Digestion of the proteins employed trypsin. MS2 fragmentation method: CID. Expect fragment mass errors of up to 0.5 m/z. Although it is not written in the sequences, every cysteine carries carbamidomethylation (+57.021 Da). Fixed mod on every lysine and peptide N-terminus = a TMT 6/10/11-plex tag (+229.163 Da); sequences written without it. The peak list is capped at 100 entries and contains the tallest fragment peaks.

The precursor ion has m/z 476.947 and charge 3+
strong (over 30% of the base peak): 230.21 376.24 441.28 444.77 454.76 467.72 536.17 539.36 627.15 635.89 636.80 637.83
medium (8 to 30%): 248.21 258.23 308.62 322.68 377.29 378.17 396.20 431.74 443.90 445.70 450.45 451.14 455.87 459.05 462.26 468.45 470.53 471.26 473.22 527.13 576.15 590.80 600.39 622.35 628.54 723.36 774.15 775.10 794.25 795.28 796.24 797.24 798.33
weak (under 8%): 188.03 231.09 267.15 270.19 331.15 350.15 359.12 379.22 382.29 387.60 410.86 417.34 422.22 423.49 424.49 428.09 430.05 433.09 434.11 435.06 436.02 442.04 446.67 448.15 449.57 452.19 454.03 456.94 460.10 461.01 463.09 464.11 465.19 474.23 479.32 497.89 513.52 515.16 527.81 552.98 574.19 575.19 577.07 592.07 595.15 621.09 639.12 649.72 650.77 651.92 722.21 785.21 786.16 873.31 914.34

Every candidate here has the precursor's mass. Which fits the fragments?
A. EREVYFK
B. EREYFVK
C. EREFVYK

Answer C: EREFVYK.

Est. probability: 98%
Annotation: b2^2 = 258.23; b3^2 = 322.68; y1 = 376.24; y1 13C = 377.29; b4^2 = 396.20; precursor-H2O^3 = 471.26; y6^2 = 536.17; y2 = 539.36